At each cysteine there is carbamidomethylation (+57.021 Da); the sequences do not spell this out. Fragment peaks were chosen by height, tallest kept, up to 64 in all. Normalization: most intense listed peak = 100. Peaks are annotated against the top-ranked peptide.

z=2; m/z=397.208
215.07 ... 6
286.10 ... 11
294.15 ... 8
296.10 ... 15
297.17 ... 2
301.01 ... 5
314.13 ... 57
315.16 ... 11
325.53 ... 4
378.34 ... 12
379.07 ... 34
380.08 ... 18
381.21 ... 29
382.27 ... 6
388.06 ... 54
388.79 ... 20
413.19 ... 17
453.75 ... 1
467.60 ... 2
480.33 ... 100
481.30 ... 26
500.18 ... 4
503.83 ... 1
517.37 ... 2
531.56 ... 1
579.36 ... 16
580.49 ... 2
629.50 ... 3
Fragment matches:
215.07: b2
286.10: a3
294.15: y2
296.10: b3-H2O
314.13: b3
381.21: y3
382.27: y3 isotope
388.06: prec-H2O++
413.19: b4
480.33: y4
481.30: y4 isotope
500.18: b5
579.36: y5
580.49: y5 isotope
Best hit: [Formyl]-DAVVSFK (85%); another sequence or form (15%)
Formula: C36H56N8O12
Bond coverage: 4 of 6
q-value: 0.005

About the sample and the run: Sample species: Populus tremula x Populus alba. The study asks whether poplar LYM2 paralogs and PcLYM2-2 splice variants are made as proteins and bind chitin. Leaf protein extracts of soil-grown grey poplar were enriched on chitin magnetic beads, and the pull-downs were separated by SDS-PAGE, digested in-gel and analysed by LC-MS/MS; there is no control group. The sample: strain: INRA 717-1B4; material: leaf; extract: chitin bead affinity pull-down, SDS-PAGE gel slice in-gel tryptic digest. enzyme=trypsin. Tandem mass spectra were obtained on LTQ Orbitrap Velos. Low-resolution MS/MS; allow 0.5 m/z on fragment masses.